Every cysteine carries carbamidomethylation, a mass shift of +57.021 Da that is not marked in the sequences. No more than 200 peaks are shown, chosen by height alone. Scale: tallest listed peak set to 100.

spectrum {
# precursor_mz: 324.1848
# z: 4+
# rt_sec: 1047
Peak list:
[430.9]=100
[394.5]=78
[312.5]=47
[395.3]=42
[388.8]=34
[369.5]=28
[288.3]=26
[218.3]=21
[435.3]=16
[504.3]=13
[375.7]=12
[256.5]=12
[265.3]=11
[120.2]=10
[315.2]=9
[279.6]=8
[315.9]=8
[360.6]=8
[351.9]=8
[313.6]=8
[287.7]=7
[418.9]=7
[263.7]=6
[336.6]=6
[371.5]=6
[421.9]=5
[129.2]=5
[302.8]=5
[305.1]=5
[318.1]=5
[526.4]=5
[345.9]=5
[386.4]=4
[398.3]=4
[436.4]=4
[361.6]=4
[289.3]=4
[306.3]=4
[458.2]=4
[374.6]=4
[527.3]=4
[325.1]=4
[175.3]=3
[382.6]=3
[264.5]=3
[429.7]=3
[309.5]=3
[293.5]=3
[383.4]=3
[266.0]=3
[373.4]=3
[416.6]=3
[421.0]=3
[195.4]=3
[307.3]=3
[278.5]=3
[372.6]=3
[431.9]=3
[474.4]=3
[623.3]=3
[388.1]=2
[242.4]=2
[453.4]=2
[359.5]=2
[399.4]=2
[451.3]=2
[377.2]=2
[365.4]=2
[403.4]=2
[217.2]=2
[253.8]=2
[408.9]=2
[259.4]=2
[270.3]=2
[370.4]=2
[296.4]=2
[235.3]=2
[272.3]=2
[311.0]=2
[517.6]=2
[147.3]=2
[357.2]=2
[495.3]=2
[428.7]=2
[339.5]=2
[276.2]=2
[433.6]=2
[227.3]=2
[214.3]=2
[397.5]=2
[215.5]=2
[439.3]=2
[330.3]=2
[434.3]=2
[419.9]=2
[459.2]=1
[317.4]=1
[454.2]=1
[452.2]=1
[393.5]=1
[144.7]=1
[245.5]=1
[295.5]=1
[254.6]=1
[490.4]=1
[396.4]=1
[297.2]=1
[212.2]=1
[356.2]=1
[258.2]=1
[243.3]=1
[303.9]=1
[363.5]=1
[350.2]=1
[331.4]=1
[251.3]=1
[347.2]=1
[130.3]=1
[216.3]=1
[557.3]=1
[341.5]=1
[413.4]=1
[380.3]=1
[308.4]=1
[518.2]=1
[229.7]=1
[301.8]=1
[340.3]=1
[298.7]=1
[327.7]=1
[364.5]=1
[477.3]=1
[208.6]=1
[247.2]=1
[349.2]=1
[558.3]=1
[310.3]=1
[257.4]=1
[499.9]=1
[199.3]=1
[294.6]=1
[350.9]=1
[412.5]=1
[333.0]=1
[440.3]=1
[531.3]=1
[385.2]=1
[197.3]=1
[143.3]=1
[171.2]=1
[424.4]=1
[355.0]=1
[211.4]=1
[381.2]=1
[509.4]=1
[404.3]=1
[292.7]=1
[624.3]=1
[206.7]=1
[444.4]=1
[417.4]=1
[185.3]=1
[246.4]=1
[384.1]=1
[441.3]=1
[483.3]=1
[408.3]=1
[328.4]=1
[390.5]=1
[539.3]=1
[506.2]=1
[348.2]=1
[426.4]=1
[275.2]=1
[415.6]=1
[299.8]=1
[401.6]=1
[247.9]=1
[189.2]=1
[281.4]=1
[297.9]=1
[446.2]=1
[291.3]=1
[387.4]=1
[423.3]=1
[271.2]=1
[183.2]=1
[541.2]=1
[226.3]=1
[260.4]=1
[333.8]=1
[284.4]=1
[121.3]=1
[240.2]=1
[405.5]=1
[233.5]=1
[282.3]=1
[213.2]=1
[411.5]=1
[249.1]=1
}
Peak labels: 279.6 -> b5++ or y7+++, 312.5 -> y5++, 369.5 -> y6++, 375.7 -> b7-H2O++, 394.5 -> y10+++, 458.2 -> b4, 459.2 -> b4 13C, 623.3 -> y5, 624.3 -> y5 13C
Candidate: LKSEVNPHIEK
Confidence: 0.98
Modifications: none; Bond coverage: 4 of 10; Measured neutral mass: 1292.710 Da; Stretches of unproven order: K2-E4, P7-K11

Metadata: Taxon: Magallana gigas. The sample: material: gill mitochondria; extract: phosphoprotein-enriched mitochondrial proteins. The peptides come from proteins digested with trypsin. Fragmentation = CID. Fragments were measured at unit resolution, so match them within 0.5 m/z.